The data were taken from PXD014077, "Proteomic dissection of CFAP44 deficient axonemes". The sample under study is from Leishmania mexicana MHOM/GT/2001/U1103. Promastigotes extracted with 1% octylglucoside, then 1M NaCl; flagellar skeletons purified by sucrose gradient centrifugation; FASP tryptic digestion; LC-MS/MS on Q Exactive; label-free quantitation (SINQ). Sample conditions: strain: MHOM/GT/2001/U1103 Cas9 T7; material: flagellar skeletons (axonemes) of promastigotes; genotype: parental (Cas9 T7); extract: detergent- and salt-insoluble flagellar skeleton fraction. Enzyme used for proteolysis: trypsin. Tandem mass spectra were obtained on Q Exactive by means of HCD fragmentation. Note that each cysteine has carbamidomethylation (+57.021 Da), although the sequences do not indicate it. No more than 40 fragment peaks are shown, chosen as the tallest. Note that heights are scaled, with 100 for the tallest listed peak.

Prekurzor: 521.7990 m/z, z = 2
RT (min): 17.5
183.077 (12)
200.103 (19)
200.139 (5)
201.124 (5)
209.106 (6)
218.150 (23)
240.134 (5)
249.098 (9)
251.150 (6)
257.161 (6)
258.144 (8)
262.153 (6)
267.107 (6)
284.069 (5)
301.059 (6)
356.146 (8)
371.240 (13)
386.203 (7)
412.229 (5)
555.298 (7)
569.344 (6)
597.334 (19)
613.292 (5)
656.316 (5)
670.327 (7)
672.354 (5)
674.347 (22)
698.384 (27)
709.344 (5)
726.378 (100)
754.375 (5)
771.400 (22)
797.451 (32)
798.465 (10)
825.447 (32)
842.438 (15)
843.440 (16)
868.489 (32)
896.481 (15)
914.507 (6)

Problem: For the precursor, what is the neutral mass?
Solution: In daltons, 1041.583, from (m/z − 1.00728) × 2.

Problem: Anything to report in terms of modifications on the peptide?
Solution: No, none to report.

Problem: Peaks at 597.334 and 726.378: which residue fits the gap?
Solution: The step is 129.044; glutamate (E) has residue mass 129.043 and matches it.

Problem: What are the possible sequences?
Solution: LTRPEEVAK, very strong

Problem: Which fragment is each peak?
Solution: y2-H2O = 200.139 | y2-NH3 = 201.124 | y2 = 218.150 | int PEE = 356.146 | b3 = 371.240 | a5 = 569.344 | b5 = 597.334 | y6 = 672.354 | a6 = 698.384 | b6-NH3 = 709.344 | b6 = 726.378 | a7 = 797.451 | b7 = 825.447 | a8 = 868.489 | b8 = 896.481